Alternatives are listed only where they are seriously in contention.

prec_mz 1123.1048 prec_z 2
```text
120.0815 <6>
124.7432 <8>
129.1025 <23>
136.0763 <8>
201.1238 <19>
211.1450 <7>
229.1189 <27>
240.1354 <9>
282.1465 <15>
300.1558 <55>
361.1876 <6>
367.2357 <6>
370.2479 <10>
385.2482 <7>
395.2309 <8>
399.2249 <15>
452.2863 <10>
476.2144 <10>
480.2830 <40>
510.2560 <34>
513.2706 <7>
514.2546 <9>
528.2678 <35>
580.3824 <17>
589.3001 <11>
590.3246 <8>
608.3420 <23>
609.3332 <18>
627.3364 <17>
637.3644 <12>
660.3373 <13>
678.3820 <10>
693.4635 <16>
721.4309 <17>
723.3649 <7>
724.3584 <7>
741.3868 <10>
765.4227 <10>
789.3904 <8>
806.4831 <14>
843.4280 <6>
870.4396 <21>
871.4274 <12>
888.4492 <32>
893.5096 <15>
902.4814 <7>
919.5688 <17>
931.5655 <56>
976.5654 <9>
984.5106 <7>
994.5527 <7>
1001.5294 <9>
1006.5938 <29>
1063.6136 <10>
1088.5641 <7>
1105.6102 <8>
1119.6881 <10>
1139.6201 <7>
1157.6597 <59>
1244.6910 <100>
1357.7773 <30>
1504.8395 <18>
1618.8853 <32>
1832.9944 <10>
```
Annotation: 120.0815 -> immonium F; 136.0763 -> immonium Y; 201.1238 -> a2; 211.1450 -> int. PL; 229.1189 -> b2; 282.1465 -> b3-H2O; 300.1558 -> b3; 361.1876 -> int. VNF; 370.2479 -> int. LQK; 395.2309 -> b4-H2O; 399.2249 -> int. VALD; 452.2863 -> int. PLLQ; 476.2144 -> int. DVNF; 480.2830 -> y4; 510.2560 -> b5-H2O; 528.2678 -> b5; 580.3824 -> int. PLLQK; 608.3420 -> y5; 627.3364 -> b6; 678.3820 -> int. PEPLLQ; 693.4635 -> int. PLLQKL; 721.4309 -> y6; 723.3649 -> b7-H2O; 724.3584 -> b7-NH3; 741.3868 -> b7; 870.4396 -> b8-H2O; 871.4274 -> b8-NH3; 888.4492 -> b8; 931.5655 -> y8; 984.5106 -> b9-NH3; 1001.5294 -> b9; 1088.5641 -> b10; 1157.6597 -> y10; 1244.6910 -> y11; 1357.7773 -> y12; 1504.8395 -> y13; 1618.8853 -> y14; 1832.9944 -> y16
Match: EVALDVNFISPEPLLQKLGY
Conf.: fairly high
Modified residues: none
Calculated mass: 2244.2042 Da
Precursor error: -4.1 ppm
Intensity explained: 74%
From protein: H(2)/formate:CoB-CoM heterodisulfide,ferredoxin reductase subunit B2 (hdrB2, Q6LYD8)
Order not shown by the fragments: E1-V2, P11-E12, P13-L14, K17-Y20

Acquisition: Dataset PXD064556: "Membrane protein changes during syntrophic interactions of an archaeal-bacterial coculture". Species listed for the study: Nitratidesulfovibrio vulgaris str. Hildenborough and Methanococcus maripaludis S2. Recorded for this sample: treatment: monoculture; material: whole cells; medium: CCMA medium, anaerobic, 37 °C; time: stationary phase. The protein sample was treated with trypsin for digestion. Fragmentation: HCD; instrument: Orbitrap Exploris 480.